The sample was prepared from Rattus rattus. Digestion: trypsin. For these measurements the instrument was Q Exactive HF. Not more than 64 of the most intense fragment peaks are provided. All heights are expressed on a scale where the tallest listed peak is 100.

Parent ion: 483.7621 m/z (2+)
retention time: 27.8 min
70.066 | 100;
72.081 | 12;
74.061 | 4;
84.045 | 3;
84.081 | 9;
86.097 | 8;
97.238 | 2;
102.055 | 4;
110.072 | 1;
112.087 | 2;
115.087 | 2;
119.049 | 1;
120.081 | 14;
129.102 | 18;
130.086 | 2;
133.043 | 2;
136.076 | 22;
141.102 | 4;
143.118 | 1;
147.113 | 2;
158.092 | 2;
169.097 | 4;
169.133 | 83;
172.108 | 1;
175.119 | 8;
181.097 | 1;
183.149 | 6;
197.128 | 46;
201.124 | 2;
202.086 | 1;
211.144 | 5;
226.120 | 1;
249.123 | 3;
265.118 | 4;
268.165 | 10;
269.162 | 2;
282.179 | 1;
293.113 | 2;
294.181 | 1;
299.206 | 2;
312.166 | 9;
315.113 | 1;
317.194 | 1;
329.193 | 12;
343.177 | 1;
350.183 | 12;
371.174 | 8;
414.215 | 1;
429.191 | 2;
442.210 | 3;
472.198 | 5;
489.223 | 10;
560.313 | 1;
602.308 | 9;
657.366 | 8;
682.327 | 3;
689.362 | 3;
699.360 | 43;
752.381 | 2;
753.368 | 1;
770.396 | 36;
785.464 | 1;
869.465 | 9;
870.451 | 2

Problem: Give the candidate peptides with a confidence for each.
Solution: PVAPLC[+57.0215]PGR
Confidence: secure

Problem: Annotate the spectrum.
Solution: {"immonium P": 70.066, "immonium V": 72.081, "immonium L/I": 86.097, "immonium R-NH3": 112.087, "immonium C(cam)": 133.043, "internal AP-CO": 141.102, "y1-NH3": 158.092, "internal AP": 169.097, "a2": 169.133, "y1": 175.119, "internal PL-CO": 183.149, "b2": 197.128, "internal PL": 211.144, "b3": 268.165, "internal APL": 282.179, "y3-NH3": 312.166, "internal C[+57.0215]PG": 315.113, "y3": 329.193, "y6^2+": 350.183, "internal PLC[+57.0215]": 371.174, "internal APLC[+57.0215]": 442.210, "y4-NH3": 472.198, "y4": 489.223, "y5": 602.308, "y6-NH3": 682.327, "y6": 699.360, "y7-NH3": 753.368, "y7": 770.396, "y8": 869.465}

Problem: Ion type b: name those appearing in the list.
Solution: b2 and b3.

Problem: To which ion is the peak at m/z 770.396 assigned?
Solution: Assignment for m/z 770.396: y7, i.e. the last 7 residues (APLCPGR), charge 1+.

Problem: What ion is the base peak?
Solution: That's immonium P at m/z 70.066, in other words the immonium ion of proline.